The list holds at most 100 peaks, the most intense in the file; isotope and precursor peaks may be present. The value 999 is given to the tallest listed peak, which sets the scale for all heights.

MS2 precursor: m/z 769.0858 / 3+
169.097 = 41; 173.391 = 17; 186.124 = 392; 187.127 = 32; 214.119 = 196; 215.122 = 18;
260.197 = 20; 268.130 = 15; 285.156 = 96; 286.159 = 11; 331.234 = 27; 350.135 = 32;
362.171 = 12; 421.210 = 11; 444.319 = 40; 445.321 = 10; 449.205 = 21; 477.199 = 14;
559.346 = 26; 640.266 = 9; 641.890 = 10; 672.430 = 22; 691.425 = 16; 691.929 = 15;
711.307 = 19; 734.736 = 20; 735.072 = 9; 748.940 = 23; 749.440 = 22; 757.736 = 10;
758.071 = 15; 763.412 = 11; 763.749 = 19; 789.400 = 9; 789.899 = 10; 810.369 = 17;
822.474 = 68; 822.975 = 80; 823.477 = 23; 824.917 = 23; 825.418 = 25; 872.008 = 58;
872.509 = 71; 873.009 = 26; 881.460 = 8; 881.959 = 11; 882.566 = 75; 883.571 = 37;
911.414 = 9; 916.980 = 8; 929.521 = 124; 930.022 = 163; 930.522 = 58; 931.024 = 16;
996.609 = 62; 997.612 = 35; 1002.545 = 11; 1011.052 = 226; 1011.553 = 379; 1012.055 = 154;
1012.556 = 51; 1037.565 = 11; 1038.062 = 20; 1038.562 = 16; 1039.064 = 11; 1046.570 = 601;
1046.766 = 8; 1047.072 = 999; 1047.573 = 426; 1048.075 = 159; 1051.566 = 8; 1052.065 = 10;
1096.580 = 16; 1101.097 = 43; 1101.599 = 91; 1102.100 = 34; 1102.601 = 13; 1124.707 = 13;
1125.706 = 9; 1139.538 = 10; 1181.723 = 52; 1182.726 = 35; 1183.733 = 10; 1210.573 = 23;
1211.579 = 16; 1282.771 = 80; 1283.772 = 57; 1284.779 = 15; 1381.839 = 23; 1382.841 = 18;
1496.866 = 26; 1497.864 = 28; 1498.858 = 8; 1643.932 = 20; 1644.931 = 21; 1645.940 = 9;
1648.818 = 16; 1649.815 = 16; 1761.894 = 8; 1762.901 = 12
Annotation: 260.197 -> y2; 331.234 -> y3; 444.319 -> y4; 559.346 -> y5; 672.430 -> y6; 882.566 -> y8; 996.609 -> y9; 1124.707 -> y10; 1181.723 -> y11; 1282.771 -> y12; 641.890 -> y12²⁺; 1381.839 -> y13; 691.425 -> y13²⁺; 1496.866 -> y14; 748.940 -> y14²⁺; 1643.932 -> y15; 822.474 -> y15²⁺; 872.008 -> y16²⁺; 929.521 -> y17²⁺; 1011.052 -> y18²⁺; 1046.570 -> y19²⁺; 214.119 -> b2; 285.156 -> b3; 1002.545 -> y18-NH3²⁺; 1037.565 -> y19-H2O²⁺; 1038.062 -> y19-NH3²⁺; 268.130 -> b3-NH3; 186.124 -> a2; 763.412 -> precursor-NH3³⁺; 350.135 -> internal AYD; 362.171 -> internal DVF; 449.205 -> internal VAYD; 477.199 -> internal DVFD; 187.127 -> a2 iso1; 215.122 -> b2 iso1; 286.159 -> b3 iso1; 445.321 -> y4 iso1; 691.929 -> y13²⁺ iso1; 749.440 -> y14²⁺ iso1; 763.749 -> precursor-NH3³⁺ iso1; 822.975 -> y15²⁺ iso1; 823.477 -> y15²⁺ iso2; 872.509 -> y16²⁺ iso1; 873.009 -> y16²⁺ iso2; 883.571 -> y8 iso1; 930.022 -> y17²⁺ iso1; 930.522 -> y17²⁺ iso2; 931.024 -> y17²⁺ iso3; 997.612 -> y9 iso1; 1011.553 -> y18²⁺ iso1; 1012.055 -> y18²⁺ iso2; 1012.556 -> y18²⁺ iso3; 1038.562 -> y19-NH3²⁺ iso1; 1039.064 -> y19-NH3²⁺ iso2; 1047.072 -> y19²⁺ iso1; 1047.573 -> y19²⁺ iso2; 1048.075 -> y19²⁺ iso3; 1125.706 -> y10 iso1; 1182.726 -> y11 iso1; 1183.733 -> y11 iso2; 1283.772 -> y12 iso1; 1284.779 -> y12 iso2; 1382.841 -> y13 iso1; 1497.864 -> y14 iso1; 1498.858 -> y14 iso2; 1644.931 -> y15 iso1; 1645.940 -> y15 iso2
Peptide call: NVAYDVFDVTGKNPLLDIALK (99%)
Chemical formula: C106H169N25O32
Cleavages seen: 17 of 20
Protein's organism: Ferrimicrobium acidiphilum

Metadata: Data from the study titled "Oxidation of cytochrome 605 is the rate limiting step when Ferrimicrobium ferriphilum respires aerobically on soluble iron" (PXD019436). Sample species: Ferrimicrobium acidiphilum DSM 19497. Experimental condition: run type: fraction series; strain: DSM 19497; material: cells; fraction: basic reverse phase fraction 03. Digestion enzyme: trypsin. Run on Orbitrap Fusion, fragmented with HCD.